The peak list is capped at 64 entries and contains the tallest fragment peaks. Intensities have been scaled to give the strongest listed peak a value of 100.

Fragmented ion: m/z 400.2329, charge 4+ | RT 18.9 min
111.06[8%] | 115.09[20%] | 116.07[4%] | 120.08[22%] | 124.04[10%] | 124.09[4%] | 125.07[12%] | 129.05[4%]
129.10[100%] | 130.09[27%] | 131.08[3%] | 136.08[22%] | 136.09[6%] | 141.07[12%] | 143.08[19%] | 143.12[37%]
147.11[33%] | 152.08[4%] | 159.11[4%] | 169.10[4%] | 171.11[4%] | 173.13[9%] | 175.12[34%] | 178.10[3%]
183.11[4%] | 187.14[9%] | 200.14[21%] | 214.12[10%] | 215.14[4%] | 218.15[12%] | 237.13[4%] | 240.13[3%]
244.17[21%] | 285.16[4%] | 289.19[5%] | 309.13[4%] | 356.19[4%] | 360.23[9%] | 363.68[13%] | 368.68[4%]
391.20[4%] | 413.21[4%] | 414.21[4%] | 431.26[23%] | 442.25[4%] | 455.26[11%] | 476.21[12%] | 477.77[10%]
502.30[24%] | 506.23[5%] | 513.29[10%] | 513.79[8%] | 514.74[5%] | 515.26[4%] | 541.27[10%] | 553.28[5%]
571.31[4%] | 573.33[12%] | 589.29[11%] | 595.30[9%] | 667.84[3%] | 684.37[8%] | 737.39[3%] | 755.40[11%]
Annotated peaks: 129.10 y1-H2O | 147.11 y1 | 130.09 y1-NH3 | 502.30 y6 | 431.26 y5 | 200.14 b2 | 573.33 y7 | 218.15 y2 | 455.26 b5 | 214.12 int. AAA | 477.77 b11++ | 513.29 b12++ | 360.23 y4 | 289.19 y3 | 285.16 int. AAAA | 183.11 b2-NH3 | 169.10 b4-NH3++ | 442.25 b10++
ID: KAPGTKGTAAAAAAAAAAK 0.99
Modified residues: none
Calculated mass: 1596.8948 Da
Error: +4.8 ppm
Cleavages seen: 11 of 18
Species: Homo sapiens
Neutral mass: 1596.902 Da
Order not shown by the fragments: K1-A2, P3-T5, K6-A10

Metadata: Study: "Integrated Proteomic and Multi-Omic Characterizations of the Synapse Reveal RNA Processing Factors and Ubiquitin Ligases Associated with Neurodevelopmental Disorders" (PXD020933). The study covers Homo sapiens and Mus musculus. Proteins were cut into peptides with trypsin. MS/MS on Q Exactive, fragmentation by HCD.